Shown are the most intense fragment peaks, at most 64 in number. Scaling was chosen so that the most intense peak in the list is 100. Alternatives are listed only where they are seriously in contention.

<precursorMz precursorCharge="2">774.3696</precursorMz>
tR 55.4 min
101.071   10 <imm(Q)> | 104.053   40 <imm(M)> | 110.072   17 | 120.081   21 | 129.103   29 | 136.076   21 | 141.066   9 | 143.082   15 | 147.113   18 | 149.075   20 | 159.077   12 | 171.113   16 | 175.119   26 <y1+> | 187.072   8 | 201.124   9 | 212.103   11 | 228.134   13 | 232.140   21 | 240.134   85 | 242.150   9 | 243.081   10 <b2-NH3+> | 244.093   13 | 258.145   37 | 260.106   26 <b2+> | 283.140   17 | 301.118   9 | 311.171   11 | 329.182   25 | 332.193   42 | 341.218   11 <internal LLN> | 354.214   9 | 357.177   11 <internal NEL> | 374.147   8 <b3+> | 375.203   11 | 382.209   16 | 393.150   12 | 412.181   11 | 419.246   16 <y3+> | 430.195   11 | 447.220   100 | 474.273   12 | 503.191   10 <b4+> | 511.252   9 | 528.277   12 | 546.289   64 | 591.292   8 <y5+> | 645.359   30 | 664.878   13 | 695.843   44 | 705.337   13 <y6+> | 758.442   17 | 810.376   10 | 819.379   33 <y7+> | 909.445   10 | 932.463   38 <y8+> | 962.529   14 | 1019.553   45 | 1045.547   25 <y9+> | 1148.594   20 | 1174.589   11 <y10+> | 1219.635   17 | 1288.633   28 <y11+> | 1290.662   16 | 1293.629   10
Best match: MQNELLNNGDMLR [99%]
Chemical formula: C62H106N20O22S2 | Calculated monoisotopic mass: 1546.7232 Da | Share of listed intensity explained: 25% | Cleavages seen: 9 of 12 | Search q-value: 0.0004 | Source protein: Ubiquilin-like protein (Ubqn, Q9VWD9) | Measured neutral mass: 1546.725 Da | Stretches of unproven order: M1-Q2, G9-D10, M11-L12

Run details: In terms of species, the sample is from Drosophila melanogaster. Proteins were digested with trypsin. Run on Q Exactive, fragmented with HCD.